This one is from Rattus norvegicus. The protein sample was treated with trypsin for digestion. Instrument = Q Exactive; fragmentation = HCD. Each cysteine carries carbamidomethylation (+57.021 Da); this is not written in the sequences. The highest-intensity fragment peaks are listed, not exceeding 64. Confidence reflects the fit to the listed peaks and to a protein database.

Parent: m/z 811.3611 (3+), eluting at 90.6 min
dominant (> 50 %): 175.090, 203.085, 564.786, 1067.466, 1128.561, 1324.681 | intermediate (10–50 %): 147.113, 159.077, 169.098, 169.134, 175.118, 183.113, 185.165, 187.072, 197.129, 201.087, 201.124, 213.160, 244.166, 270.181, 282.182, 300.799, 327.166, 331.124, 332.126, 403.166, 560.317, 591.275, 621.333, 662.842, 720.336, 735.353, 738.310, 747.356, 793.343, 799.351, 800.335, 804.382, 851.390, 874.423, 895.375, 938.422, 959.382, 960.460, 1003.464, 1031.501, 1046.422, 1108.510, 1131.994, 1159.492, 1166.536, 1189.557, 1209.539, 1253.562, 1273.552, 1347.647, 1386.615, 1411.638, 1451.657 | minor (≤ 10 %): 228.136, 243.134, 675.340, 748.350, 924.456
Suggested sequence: MAEASGADALELNLSCPHGM[Oxidation]GER
Confidence: 90%
PTMs: oxidation on M20 | Monoisotopic mass: 2431.0566 Da | Error: +2.0 ppm | Bond coverage: 9 of 22 | Measured neutral mass: 2431.061 Da
Ion assignments: a2 = 175.090, y1 = 175.118, b2 = 203.085, internal SGAD = 331.124, b3 = 332.126, b4 = 403.166, y7-CH4SO = 735.353, y7 = 799.351, y8-CH4SO = 895.375, y8 = 959.382, y9 = 1046.422, y10 = 1159.492, y11-CH4SO = 1209.539, b13 = 1273.552, y12 = 1386.615, y13-CH4SO = 1451.657